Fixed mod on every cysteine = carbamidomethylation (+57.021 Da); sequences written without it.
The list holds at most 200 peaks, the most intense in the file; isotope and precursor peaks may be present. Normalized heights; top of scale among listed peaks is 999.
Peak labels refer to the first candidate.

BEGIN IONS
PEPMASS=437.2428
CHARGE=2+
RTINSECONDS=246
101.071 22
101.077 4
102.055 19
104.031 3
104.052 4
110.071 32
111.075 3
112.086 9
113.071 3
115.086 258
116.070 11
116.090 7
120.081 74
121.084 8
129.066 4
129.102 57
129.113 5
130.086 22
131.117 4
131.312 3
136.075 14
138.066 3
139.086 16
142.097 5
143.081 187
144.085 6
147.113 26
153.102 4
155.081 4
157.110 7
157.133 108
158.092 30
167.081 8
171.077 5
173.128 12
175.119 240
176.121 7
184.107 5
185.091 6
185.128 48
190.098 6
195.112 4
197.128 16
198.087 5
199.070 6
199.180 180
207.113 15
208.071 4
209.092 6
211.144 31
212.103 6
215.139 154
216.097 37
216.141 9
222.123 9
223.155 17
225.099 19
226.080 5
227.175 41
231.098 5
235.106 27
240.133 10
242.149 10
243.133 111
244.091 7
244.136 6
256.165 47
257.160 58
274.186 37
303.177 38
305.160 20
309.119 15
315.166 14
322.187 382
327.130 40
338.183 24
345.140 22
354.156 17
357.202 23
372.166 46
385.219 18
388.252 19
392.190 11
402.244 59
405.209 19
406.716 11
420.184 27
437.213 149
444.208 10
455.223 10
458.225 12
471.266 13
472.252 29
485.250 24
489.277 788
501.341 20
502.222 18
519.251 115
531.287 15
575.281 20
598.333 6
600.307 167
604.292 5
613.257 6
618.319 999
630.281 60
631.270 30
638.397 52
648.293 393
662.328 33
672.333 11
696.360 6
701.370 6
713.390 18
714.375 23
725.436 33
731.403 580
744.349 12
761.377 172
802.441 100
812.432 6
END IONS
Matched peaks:
Q immonium 101.07
E immonium 102.06
R-NH3 immonium 112.09
a2 115.09
a2 M+1 116.09
R immonium 129.11
b2 143.08
b2 M+1 144.09
y1-H2O 157.11
internal-AL-CO 157.13
y1-NH3 158.09
y1 175.12
y1 M+1 176.12
internal-AL 185.13
internal-SQ-H2O 198.09
internal-LE-CO 215.14
internal-SQ 216.10
internal-LE-CO M+1 216.14
internal-LE 243.13
internal-LE M+1 244.14
b3 256.17
y2-NH3 257.16
y2 274.19
internal-SQV 315.17
internal-ESQ-H2O 327.13
internal-ESQ 345.14
y6-H2O(2+) 357.20
y3-NH3 385.22
y3 402.24
internal-ESQV 444.21
internal-LESQ 458.23
y4-H2O 471.27
y4-NH3 472.25
y4 489.28
y5 618.32
y6-H2O 713.39
y6-NH3 714.38
y6 731.40
y7 802.44
Match: AALESQVR - very high
Monoisotopic mass: 872.4716 Da; Precursor error: -0.6 ppm; Explained intensity: 60%; Bonds covered: 7 of 7; Neutral mass: 872.471 Da; Order not fixed by the main ion series: none

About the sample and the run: Proteins were subjected to digestion with trypsin. Run on Orbitrap Fusion Lumos.